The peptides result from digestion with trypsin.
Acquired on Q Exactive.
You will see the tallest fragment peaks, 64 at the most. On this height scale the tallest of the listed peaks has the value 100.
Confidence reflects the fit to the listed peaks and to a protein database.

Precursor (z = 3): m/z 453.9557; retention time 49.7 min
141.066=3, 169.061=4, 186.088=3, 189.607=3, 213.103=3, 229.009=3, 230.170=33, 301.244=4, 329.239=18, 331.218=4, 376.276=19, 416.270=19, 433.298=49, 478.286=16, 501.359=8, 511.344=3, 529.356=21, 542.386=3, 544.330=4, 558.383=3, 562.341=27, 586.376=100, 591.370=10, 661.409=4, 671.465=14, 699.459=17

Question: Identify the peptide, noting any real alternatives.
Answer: [TMT6plex]-VSLGLVEGK[TMT6plex]
Reliability: 99%

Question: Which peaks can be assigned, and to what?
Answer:
tag ion: 230.170
a1: 301.244
b1: 329.239
y1: 376.276
b2: 416.270
y2: 433.298
a3: 501.359
b3-H2O: 511.344
b3: 529.356
y3-H2O: 544.330
a4: 558.383
y3: 562.341
b4: 586.376
y4: 661.409
a5: 671.465
b5: 699.459

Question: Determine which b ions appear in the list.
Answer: b1, b2, b3, b4 and b5.

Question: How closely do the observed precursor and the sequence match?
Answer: Compared with the calculated m/z (453.9586), the error amounts to -6.3 ppm.